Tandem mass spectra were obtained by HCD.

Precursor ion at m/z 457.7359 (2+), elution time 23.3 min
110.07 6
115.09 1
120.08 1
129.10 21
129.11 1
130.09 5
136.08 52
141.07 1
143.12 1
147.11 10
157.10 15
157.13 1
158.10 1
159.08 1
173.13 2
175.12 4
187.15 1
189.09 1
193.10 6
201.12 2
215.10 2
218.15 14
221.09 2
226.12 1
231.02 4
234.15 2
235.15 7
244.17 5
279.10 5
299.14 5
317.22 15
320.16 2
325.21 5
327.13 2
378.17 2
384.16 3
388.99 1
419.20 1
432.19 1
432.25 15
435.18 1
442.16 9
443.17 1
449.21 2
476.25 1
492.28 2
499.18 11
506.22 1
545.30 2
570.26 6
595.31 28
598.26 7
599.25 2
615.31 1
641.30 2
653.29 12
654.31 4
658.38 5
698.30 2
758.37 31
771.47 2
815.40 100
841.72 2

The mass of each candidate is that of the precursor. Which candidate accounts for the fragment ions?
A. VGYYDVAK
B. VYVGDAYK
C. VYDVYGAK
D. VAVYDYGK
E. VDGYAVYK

Answer: A

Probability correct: 99%
Fragment matches:
a2+: 129.10
y1-NH3+: 130.09
Imm-Y: 136.08
y1+: 147.11
b2+: 157.10
b2+ M+1: 158.10
int GY-CO: 193.10
y2-NH3+: 201.12
int DV: 215.10
y2+: 218.15
int GY: 221.09
int YD: 279.10
int YY-CO: 299.14
y3+: 317.22
b3+: 320.16
int YY: 327.13
int YDV: 378.17
int GYY: 384.16
y4+: 432.25
int YYD: 442.16
int YDVA: 449.21
int GYYD: 499.18
a5+: 570.26
y5+: 595.31
b5+: 598.26
y6+: 758.37
y7+: 815.40